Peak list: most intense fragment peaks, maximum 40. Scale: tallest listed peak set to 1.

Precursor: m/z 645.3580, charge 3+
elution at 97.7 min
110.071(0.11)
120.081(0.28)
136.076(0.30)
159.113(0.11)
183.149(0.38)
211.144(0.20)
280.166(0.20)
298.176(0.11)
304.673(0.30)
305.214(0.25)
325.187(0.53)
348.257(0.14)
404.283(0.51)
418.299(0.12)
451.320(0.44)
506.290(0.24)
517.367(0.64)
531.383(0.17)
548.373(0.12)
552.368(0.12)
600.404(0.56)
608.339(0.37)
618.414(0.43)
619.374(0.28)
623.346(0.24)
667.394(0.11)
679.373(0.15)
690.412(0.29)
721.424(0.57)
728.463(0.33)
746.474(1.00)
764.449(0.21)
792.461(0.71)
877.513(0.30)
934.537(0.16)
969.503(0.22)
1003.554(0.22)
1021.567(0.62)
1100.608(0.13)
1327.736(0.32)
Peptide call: [TMTpro]-VLTQMGSPLNPISSVS 0.90
Monoisotopic mass: 1933.0515 Da
Precursor error: +0.3 ppm
Intensity explained: 55%
Order not fixed by the main ion series: P8-S16
Identified fragments: int PL-CO at 183.149 | int PL at 211.144 | int SPL-H2O at 280.166 | int SPL at 298.176 | tag ion at 305.214 | int PLN at 325.187 | b1 at 404.283 | b2 at 517.367 | b3-H2O at 600.404 | b3 at 618.414 | b4-H2O at 728.463 | b4 at 746.474 | b5 at 877.513 | b6 at 934.537 | b7-H2O at 1003.554 | b7 at 1021.567 | b8-H2O at 1100.608 | b10-H2O at 1327.736

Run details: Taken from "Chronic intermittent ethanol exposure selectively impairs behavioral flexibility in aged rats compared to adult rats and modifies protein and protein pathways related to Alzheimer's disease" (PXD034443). Source organism: Rattus norvegicus. Conditions of this sample: material: hippocampus; time: young adult (8 weeks old at start); tmt mix: ethanol gavage and water gavage rats; fraction: 15. The peptides come from proteins digested with trypsin. Acquisition was done on Q Exactive HF.